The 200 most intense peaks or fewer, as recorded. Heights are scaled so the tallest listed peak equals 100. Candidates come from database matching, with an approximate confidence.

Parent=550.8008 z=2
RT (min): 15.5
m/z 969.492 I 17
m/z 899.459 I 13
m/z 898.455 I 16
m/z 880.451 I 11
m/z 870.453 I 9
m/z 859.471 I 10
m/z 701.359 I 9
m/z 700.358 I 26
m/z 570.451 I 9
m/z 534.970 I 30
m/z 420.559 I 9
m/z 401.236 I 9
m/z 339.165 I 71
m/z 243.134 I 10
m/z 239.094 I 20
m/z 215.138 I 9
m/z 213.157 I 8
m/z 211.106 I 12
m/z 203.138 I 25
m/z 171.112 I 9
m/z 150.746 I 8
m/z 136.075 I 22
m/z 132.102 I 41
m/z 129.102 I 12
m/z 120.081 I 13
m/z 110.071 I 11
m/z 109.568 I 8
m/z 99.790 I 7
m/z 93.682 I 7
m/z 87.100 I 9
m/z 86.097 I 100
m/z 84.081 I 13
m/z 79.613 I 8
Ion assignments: 132.102 [y1], 203.138 [y2], 401.236 [y4], 243.134 [b2], 700.358 [b6], 898.455 [b8], 969.492 [b9], 880.451 [b8-H2O], 215.138 [a2], 86.097 [imm L/I], 87.100 [imm L/I 13C], 701.359 [b6 13C], 899.459 [b8 13C]
Plausible peptides:
- IEERTAPTAL (confidence 90%)
Chemical formula: C47H81N13O17
Calculated mass: 1099.5873 Da
Precursor mass error: -0.3 ppm
Intensity explained: 50%
From protein: Multiple PDZ domain protein (MPDZ, O75970)
Taxon: Homo sapiens
Order taken from the database: I1-E2, E3-A6, P7-T8

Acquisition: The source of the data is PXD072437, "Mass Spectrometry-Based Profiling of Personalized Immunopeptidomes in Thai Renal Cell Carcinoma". Sample species: Homo sapiens. Sample details: material: kidney tumour tissue; clinical group: renal cell carcinoma; extract: HLA class I immunopeptides (W6/32 immunoprecipitation); fraction: 1. The peptides under study were measured in the absence of a protease digestion step. Instrument of acquisition: Q Exactive HF.